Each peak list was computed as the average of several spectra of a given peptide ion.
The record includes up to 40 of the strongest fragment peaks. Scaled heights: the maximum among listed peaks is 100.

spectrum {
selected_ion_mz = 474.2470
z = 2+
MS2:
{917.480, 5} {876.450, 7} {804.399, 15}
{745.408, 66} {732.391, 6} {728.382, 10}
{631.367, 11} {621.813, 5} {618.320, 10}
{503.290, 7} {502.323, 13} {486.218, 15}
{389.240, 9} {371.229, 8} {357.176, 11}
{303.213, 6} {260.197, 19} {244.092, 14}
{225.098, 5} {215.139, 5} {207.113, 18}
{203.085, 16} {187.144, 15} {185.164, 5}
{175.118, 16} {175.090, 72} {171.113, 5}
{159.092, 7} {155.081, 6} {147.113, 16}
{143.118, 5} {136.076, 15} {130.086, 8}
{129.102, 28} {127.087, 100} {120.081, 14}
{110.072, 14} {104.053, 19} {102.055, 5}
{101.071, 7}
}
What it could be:
#1 AMNELELK (confident)
Molecular formula: C40H70N10O14S | Share of listed intensity explained: 54% | Stretches of unproven order: none
Peaks accounted for: Imm-E = 102.055, Imm-M = 104.053, y1-H2O = 129.102, y1-NH3 = 130.086, y1 = 147.113, a2 = 175.090, b2 = 203.085, int(NE) = 244.092, y2 = 260.197, int(NEL) = 357.176, y3-H2O = 371.229, y3 = 389.240, int(NELE) = 486.218, y4 = 502.323, y5 = 631.367, y6-NH3 = 728.382, y6 = 745.408, y7 = 876.450

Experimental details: In terms of species, the sample is from Escherichia coli. Fragmentation = HCD.